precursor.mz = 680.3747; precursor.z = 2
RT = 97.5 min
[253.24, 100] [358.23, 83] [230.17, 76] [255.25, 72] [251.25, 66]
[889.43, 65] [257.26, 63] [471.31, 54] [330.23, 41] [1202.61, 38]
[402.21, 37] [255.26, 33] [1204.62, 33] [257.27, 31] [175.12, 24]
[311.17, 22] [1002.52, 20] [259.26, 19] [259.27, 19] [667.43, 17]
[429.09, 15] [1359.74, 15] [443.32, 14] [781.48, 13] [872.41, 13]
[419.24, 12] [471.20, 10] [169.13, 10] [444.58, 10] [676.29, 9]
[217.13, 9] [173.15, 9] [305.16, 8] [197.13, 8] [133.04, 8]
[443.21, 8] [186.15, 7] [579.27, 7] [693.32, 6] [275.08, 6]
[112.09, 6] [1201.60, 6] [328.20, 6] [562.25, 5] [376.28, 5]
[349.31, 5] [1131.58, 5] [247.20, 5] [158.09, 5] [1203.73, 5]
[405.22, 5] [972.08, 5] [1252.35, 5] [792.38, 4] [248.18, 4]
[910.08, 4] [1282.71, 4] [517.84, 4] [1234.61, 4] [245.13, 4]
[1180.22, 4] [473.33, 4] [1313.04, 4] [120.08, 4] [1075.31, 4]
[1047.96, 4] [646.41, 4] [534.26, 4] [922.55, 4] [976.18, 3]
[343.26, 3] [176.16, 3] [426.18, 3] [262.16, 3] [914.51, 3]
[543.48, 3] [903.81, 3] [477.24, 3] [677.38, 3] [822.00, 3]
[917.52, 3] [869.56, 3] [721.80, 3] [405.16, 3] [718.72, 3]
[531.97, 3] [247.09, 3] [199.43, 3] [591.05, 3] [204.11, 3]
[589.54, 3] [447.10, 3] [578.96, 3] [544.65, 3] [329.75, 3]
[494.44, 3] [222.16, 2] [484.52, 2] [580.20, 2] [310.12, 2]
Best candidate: (+229.16)-QIPVNC(+57.02)PFR, high, 99%
Modifications: a TMT 6/10/11-plex tag on the N-terminus and carbamidomethylation on C6; Chemical formula: C58[13C]4H99N16[15N]O15S; Theoretical neutral mass: 1358.7332 Da; Error: +1.2 ppm; Bonds covered: 7 of 8; Source protein: Catalase (A0A3Q2EEA2); Protein positions: 372-380; Specificity: one end was not made by the enzyme; Residues whose order the peaks leave open: P7-F8
Annotated peaks: 175.12: y1; 419.24: y3; 579.27: y4; 693.32: y5; 792.38: y6; 889.43: y7; 1002.52: y8; 358.23: b1; 471.31: b2; 667.43: b4; 781.48: b5; 158.09: y1-NH3; 305.16: y2-NH3; 402.21: y3-NH3; 562.25: y4-NH3; 676.29: y5-NH3; 872.41: y7-NH3; 330.23: a1; 443.32: a2; 1359.74: prec; 311.17: int PVN; 405.16: int C(+57.02)PF; 471.20: int PVNC(+57.02); 112.09: imm R-NH3; 120.08: imm F; 133.04: imm C(cam); 230.17: intact tag

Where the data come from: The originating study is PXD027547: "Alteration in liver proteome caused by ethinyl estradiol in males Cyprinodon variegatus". Organism(s): Cyprinodon variegatus. Sample conditions: run type: fraction series; material: liver; sex: male; TMT mix: 5 ethinyl estradiol 100 ng/L pools and 5 solvent control (DMSO) pools; time: 7 days exposure. Proteins were digested with trypsin. The data come from LTQ Orbitrap Elite.